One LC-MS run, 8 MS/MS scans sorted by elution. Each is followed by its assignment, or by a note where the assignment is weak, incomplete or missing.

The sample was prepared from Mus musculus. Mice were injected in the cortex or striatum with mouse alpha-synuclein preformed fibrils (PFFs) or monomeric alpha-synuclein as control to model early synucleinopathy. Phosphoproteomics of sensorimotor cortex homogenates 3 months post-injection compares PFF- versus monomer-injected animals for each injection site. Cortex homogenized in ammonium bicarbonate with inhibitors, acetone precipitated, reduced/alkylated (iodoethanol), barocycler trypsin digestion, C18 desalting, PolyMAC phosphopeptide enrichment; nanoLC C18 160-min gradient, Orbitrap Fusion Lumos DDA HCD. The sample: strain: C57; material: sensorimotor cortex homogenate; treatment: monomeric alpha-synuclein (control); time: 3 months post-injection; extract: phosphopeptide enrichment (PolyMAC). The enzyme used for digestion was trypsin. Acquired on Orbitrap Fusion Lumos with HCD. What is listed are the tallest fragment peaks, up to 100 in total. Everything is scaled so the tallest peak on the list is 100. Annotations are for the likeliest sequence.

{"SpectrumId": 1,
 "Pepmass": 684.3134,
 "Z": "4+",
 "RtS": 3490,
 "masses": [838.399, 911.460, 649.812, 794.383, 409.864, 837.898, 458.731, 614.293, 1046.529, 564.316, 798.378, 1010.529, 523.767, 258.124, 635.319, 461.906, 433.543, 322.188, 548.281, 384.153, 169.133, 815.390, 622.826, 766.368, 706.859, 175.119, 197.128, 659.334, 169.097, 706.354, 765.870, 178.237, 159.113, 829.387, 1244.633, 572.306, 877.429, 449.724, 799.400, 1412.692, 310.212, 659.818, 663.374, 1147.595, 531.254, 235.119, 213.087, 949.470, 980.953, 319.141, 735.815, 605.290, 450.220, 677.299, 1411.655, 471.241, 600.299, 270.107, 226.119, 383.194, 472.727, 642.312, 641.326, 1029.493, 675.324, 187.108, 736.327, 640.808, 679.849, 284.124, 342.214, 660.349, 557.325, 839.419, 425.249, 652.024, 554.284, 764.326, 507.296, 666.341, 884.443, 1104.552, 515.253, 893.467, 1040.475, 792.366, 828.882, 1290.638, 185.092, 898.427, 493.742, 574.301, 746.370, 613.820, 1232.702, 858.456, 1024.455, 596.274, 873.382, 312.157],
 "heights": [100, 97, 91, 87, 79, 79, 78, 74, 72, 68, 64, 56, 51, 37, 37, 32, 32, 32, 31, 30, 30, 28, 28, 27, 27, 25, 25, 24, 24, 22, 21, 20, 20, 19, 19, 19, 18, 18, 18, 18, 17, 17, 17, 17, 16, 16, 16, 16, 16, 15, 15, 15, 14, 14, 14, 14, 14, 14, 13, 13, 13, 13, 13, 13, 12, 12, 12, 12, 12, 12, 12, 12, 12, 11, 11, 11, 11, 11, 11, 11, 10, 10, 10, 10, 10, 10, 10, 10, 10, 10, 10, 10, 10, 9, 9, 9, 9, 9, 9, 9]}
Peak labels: 175.119 y1 +R, 322.188 y2 +F, 226.119 y3(2+) +E, 548.281 y4 +P, 635.319 y5 +S, 798.378 y6 +Y, 911.460 y7 +L, 1010.529 y8 +V, 1147.595 y9 +H, 574.301 y9(2+), 1244.633 y10 +P, 622.826 y10(2+), 679.849 y11(2+) +N, 765.870 y13(2+) +GD, 794.383 y14(2+) +G, 837.898 y15(2+) +S, 342.214 b3 +KNV, 572.306 b5 +TE, 659.334 b6 +S, 746.370 b7 +S, 531.254 y4-NH3, 613.820 y10-H2O(2+), 828.882 y15-H2O(2+), 829.387 y15-NH3(2+), 425.249 b4-H2O, 641.326 b6-H2O, 642.312 b6-NH3, 815.390 b8-H3PO4, 659.818 prec-H3PO4(4+), 384.153 internal GDNP, 766.368 y13(2+) 13C, 838.399 y15(2+) 13C
Putative peptide: KNVTESSS(ph)FSGGDNPHVLYSPEFR (prob. 0.80) / KNVTESS(ph)SFSGGDNPHVLYSPEFR (prob. 0.15)
The doubt is over which residue is modified.
Observed mass: 2733.224 Da

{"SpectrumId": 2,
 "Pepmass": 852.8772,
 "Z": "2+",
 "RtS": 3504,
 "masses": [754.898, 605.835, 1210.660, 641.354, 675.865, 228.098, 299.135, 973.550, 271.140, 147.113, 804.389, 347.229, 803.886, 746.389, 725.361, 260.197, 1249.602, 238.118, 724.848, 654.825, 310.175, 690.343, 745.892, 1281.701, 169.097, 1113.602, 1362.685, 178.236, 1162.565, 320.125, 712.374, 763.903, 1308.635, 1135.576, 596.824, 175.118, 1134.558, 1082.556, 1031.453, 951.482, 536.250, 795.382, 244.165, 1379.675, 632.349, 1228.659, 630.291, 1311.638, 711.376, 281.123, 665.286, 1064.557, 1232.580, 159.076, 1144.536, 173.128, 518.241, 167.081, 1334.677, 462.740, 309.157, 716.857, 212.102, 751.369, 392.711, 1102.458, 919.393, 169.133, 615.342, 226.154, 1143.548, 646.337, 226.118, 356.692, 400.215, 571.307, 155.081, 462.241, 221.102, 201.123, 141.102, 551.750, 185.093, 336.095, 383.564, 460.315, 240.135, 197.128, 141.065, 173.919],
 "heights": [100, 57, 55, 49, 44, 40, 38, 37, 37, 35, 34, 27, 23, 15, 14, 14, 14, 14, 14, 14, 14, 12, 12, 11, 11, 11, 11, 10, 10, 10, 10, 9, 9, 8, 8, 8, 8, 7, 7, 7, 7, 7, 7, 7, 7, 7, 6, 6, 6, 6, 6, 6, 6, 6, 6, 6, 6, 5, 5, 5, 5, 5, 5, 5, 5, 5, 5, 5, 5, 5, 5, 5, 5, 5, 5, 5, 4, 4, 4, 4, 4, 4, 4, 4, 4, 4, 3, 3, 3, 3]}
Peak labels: 147.113 y1 +K, 260.197 y2 +L, 347.229 y3 +S, 460.315 y4 +I, 973.550 y8, 1308.635 y11 +PAS(ph), 654.825 y11(2+), 1379.675 y12 +A, 690.343 y12(2+), 159.076 b2 +SA, 1113.602 y10-H3PO4, 1210.660 y11-H3PO4, 605.835 y11-H3PO4(2+), 1281.701 y12-H3PO4, 641.354 y12-H3PO4(2+), 724.848 y13-H3PO4(2+), 141.065 b2-H2O, 228.098 b3-H3PO4, 299.135 b4-H3PO4, 803.886 prec-H3PO4(2+), 141.102 internal AP-CO, 169.097 internal AP, 173.128 internal IS-CO, 201.123 internal IS, 240.135 internal APA, 336.095 internal S(ph)AP, 804.389 prec-H3PO4(2+) 13C
Putative peptide: SAS(ph)APAS(ph)PREMISLK (prob. 0.95)
Modified residues: phosphorylation on S3 and phosphorylation on S7; Molecular formula: C65H115N19O28P2S; Observed mass: 1703.740 Da

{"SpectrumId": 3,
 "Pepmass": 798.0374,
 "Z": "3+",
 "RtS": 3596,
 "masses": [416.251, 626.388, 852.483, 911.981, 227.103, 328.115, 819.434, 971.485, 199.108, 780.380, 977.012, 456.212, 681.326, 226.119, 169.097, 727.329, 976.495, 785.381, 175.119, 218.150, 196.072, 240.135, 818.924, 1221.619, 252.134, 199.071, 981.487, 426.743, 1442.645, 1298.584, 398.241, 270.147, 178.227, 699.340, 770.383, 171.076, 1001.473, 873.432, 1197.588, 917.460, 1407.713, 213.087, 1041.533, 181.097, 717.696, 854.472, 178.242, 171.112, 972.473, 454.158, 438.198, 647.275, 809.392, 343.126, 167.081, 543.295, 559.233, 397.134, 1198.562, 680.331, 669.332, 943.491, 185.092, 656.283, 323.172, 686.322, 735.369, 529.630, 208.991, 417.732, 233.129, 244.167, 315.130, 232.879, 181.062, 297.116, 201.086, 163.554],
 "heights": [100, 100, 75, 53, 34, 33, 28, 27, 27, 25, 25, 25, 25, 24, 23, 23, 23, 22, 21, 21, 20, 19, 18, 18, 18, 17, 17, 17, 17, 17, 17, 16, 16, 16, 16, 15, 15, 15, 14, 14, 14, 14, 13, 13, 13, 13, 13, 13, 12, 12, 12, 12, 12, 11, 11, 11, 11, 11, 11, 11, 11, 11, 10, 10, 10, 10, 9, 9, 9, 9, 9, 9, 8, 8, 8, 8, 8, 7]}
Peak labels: 218.150 y2 +AK, 416.251 y4 +PT, 626.388 y6 +PL, 852.483 y8 +PE, 426.743 y8(2+), 818.924 y15(2+), 911.981 y17(2+) +SV, 976.495 y18(2+) +E, 398.241 y4-H2O, 343.126 b4-H3PO4, 1442.645 b14-H3PO4, 252.134 internal PTA-H2O, 270.147 internal PTA
Putative peptide: GS(ph)SEESVDEDRGLVPEPLPTAK (prob. 0.45) / GSS(ph)EESVDEDRGLVPEPLPTAK (prob. 0.45)
The doubt is over which residue is modified.
Observed mass: 2391.090 Da

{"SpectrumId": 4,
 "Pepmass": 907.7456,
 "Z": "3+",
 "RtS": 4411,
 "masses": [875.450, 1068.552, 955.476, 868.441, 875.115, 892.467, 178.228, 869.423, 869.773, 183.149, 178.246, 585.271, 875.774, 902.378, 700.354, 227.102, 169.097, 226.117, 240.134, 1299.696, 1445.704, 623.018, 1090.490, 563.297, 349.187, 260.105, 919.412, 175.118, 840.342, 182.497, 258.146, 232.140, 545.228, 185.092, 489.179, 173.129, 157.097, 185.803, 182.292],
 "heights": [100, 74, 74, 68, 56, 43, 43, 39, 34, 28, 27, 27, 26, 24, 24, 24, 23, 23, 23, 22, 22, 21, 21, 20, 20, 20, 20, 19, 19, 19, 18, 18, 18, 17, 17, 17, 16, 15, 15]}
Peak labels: 175.118 y1 +R, 563.297 y5, 700.354 y6 +H, 868.441 y8 +PA, 955.476 y9 +S, 1068.552 y10 +L, 892.467 y17(2+), 185.092 b2 +SP, 489.179 b5 +C(cam)GS, 840.342 b9-H3PO4, 157.097 a2
Putative peptide: SPC(cam)GSPGQS(ph)PPTGYSILSPAHFSGPR (prob. 0.70) / SPC(cam)GS(ph)PGQSPPTGYSILSPAHFSGPR (prob. 0.15) / anything else (prob. 0.15)
The doubt is over which residue is modified.
Observed mass: 2720.215 Da

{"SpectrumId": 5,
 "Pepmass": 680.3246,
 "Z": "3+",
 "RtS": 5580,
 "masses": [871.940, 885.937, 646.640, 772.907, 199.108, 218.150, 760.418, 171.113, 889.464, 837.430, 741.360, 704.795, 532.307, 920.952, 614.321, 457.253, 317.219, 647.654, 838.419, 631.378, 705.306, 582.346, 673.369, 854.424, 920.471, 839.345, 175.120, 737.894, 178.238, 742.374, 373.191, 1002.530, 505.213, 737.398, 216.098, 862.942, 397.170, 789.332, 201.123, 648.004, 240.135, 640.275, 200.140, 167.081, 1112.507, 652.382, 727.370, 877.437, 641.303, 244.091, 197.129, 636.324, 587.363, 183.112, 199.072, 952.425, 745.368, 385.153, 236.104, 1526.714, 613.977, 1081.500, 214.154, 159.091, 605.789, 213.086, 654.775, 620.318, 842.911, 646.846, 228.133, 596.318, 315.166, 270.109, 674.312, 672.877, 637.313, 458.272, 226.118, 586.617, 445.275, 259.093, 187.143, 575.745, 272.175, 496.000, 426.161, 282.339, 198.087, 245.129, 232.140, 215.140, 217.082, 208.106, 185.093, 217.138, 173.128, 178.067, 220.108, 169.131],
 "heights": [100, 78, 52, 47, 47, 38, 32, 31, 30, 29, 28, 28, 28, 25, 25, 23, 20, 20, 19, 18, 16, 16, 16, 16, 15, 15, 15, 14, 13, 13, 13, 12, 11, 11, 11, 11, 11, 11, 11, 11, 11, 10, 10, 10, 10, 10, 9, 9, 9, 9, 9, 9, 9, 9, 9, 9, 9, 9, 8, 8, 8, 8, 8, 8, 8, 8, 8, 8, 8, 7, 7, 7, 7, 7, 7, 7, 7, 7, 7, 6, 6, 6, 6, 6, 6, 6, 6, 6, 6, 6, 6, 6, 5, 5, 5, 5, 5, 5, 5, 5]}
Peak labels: 218.150 y2 +AK, 317.219 y3 +V, 445.275 y4 +Q, 532.307 y5 +S, 631.378 y6 +V, 760.418 y7 +E, 889.464 y8 +E, 1002.530 y9 +L, 672.877 y11(2+) +RW, 737.398 y12(2+) +E, 772.907 y13(2+) +A, 837.430 y14(2+) +E, 646.640 y16(3+) +PS(ph), 199.108 b2 +TP, 426.161 b7(2+), 575.745 b9(2+) +WL, 640.275 b10(2+) +E, 704.795 b11(2+) +E, 200.140 y2-H2O, 201.123 y2-NH3, 871.940 y15-H3PO4(2+), 920.471 y16-H3PO4(2+), 397.170 b4-H3PO4, 789.332 b13-NH3(2+), 171.113 a2, 647.654 prec-H3PO4(3+), 674.312 prec-H2O(3+), 198.087 internal SQ-H2O, 216.098 internal SQ, 228.133 internal QV, 259.093 internal EE, 315.166 internal VSQ, 159.091 imm(W), 737.894 y12(2+) 13C
Putative peptide: TPS(ph)EAERWLEEVSQVAK (prob. 0.99)
Modified residues: phosphorylation on S3; Molecular formula: C85H136N23O33P; Observed mass: 2037.952 Da

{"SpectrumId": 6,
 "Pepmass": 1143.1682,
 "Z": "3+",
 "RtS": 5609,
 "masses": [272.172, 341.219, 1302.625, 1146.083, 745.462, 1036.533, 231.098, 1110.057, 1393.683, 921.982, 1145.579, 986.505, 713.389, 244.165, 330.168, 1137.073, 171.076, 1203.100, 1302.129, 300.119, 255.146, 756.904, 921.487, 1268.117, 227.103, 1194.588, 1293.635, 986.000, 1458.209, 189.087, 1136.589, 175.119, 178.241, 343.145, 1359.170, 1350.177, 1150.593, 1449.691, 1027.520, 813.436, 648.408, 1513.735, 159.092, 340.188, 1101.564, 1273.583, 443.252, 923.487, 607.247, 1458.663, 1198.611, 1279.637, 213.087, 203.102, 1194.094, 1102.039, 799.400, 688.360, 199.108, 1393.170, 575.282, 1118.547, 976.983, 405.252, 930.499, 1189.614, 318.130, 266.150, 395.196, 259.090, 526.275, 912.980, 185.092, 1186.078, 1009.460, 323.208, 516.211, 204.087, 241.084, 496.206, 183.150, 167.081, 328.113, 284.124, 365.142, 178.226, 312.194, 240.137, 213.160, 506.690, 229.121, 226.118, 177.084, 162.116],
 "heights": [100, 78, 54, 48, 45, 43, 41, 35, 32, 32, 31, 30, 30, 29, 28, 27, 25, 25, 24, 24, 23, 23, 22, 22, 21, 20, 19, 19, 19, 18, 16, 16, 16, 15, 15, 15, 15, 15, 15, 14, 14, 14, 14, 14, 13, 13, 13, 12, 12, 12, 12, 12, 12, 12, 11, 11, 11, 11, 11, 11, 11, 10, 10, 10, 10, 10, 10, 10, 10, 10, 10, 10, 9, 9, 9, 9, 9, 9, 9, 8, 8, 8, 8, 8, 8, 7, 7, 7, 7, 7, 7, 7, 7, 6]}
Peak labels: 175.119 y1 +R, 272.172 y2 +P, 575.282 y5 +SSE, 688.360 y6 +L, 930.499 y8 +EL, 713.389 y12(2+), 756.904 y13(2+) +S, 813.436 y14(2+) +L, 921.487 y16(2+) +SE, 986.000 y17(2+) +E, 1036.533 y18(2+) +T, 1110.057 y19(2+) +F, 1145.579 y20(2+) +A, 1203.100 y21(2+) +D, 189.087 b2 +ST, 318.130 b3 +E, 255.146 y2-NH3, 1198.611 y10-NH3, 912.980 y16-NH3(2+), 976.983 y17-H2O(2+), 1027.520 y18-H2O(2+), 1101.564 y19-NH3(2+), 1136.589 y20-H2O(2+), 1137.073 y20-NH3(2+), 1194.094 y21-H2O(2+), 1194.588 y21-NH3(2+), 1302.129 y23-H3PO4(2+), 171.076 b2-H2O, 300.119 b3-H2O, 330.168 internal SEL, 443.252 internal ELLS, 921.982 y16(2+) 13C, 986.505 y17(2+) 13C, 1146.083 y20(2+) 13C, 1302.625 y23-H3PO4(2+) 13C
Putative peptide: STEES(ph)LS(ph)EDAFTESELSPIREELLSSEPR (prob. 0.95)
Modified residues: phosphorylation on S5 and phosphorylation on S7; Molecular formula: C137H221N35O63P2; Observed mass: 3426.483 Da

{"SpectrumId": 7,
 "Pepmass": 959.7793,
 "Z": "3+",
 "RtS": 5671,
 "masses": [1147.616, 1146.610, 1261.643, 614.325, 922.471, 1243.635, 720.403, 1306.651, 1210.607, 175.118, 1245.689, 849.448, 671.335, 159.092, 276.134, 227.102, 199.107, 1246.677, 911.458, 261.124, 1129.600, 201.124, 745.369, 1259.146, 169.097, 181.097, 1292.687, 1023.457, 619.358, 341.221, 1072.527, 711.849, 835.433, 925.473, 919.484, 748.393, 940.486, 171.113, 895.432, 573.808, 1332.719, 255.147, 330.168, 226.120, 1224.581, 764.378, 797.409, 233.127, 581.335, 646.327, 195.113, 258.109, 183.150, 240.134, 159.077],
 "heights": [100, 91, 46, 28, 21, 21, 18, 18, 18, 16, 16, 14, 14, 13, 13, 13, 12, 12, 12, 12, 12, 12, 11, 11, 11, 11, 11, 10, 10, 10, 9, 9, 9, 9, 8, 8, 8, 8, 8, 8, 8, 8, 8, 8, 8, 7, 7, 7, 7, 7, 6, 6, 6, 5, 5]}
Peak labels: 175.118 y1 +R, 619.358 y5, 720.403 y6 +T, 849.448 y7 +E, 1146.610 y10 +PTV, 573.808 y10(2+), 1245.689 y11 +V, 159.077 b2 +AS, 1129.600 y10-NH3, 330.168 internal TVE, 341.221 internal QIV, 1147.616 y10 13C
Putative peptide: ASS(ph)PC(cam)QEFEQFQIVPTVETPYLAR (prob. 0.85) / anything else (prob. 0.15)
Modified residues: phosphorylation on S3 and carbamidomethylation on C5; Molecular formula: C125H190N31O43PS; Observed mass: 2876.316 Da

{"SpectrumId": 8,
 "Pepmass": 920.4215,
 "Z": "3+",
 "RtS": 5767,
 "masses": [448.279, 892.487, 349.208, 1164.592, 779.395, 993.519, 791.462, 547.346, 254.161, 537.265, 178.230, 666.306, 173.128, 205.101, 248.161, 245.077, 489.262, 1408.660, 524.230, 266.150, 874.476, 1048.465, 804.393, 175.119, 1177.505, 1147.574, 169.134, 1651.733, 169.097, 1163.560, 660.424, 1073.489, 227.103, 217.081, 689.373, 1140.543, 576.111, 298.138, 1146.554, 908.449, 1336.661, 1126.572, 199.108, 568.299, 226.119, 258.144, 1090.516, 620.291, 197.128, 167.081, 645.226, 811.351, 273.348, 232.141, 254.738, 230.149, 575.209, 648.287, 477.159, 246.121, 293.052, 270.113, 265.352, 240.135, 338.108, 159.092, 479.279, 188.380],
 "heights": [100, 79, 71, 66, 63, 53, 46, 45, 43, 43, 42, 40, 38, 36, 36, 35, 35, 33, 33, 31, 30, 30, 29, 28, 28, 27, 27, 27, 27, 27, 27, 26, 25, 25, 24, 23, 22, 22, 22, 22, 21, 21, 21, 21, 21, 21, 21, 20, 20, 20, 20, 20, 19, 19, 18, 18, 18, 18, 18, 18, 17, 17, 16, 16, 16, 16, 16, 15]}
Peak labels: 248.161 y2 +TK, 349.208 y3 +T, 448.279 y4 +V, 547.346 y5 +V, 660.424 y6 +L, 791.462 y7 +M, 993.519 y9 +SD, 1164.592 y11 +GN, 1408.660 y13 +DE, 230.149 y2-H2O, 1147.574 y11-NH3, 1651.733 y15-NH3, 537.265 b6-H3PO4, 666.306 b7-H3PO4, 779.395 b8-H3PO4, 892.487 b9-H3PO4, 1073.489 b10-H2O, 568.299 internal PVEEL
Putative peptide: AAS(ph)PVEELLTMEDEGNSDMLVVTTK (prob. 0.99)
Modified residues: phosphorylation on S3; Molecular formula: C112H188N27O47PS2; Observed mass: 2758.243 Da